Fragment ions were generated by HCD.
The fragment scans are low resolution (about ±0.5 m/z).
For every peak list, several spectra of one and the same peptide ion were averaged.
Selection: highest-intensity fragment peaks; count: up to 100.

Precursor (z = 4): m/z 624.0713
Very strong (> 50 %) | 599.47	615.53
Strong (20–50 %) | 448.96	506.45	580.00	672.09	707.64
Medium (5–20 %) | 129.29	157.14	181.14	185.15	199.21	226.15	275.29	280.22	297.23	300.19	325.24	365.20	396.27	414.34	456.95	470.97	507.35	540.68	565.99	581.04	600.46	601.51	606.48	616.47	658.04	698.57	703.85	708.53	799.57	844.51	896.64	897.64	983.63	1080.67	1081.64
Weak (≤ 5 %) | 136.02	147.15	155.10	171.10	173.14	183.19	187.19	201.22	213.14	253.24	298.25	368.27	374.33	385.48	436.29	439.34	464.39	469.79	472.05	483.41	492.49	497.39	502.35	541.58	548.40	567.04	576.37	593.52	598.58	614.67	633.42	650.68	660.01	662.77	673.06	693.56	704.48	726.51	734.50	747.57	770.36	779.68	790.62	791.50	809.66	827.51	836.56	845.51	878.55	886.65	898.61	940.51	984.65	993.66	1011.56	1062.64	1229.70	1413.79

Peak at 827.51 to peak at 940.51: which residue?
Spacing 113.00 -> leucine or isoleucine (L/I), residue mass 113.08.

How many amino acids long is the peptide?
Length: 26 residues.

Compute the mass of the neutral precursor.
2492.256 Da, found by subtracting 1.00728 from the m/z and multiplying the difference by 4.

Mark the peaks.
{"y1+ +K": 147.15, "y3+ +AG": 275.29, "y4+ +V": 374.33, "y6+ +GA": 502.35, "y7+ +P": 599.47, "y8+ +V": 698.57, "y9+ +T": 799.57, "y10+ +P": 896.64, "y10++": 448.96, "y11+ +S": 983.63, "y12+ +P": 1080.67, "b2+ +HD": 253.24, "b3+ +D": 368.27, "b4+ +A": 439.34, "b7+ +HGH": 770.36, "b8+ +G": 827.51, "b8++": 414.34, "b9+ +I": 940.51, "b9++": 470.97, "b10+ +A": 1011.56, "b10++": 506.45, "b11++ +F": 580.00, "b12+ +A": 1229.70, "b12++": 615.53, "b13++ +L": 672.09, "b14+ +A": 1413.79, "b17+++ +PSP": 565.99, "y2-NH3+": 187.19, "b14++ or b22+++": 707.64, "y7+ isotope": 600.46, "y10+ isotope": 897.64, "y11+ isotope": 984.65, "y12+ isotope": 1081.64}

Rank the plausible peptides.
1. HDDAHGHGIAFALAPSPTVPGAVAGK | 99%

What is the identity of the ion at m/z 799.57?
Ion: y9+. m/z: 799.57. Corresponds to the last 9 residues (TVPGAVAGK), charge 1+.

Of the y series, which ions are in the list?
y1, y3, y4, y6, y7, y8, y9, y10, y11 and y12.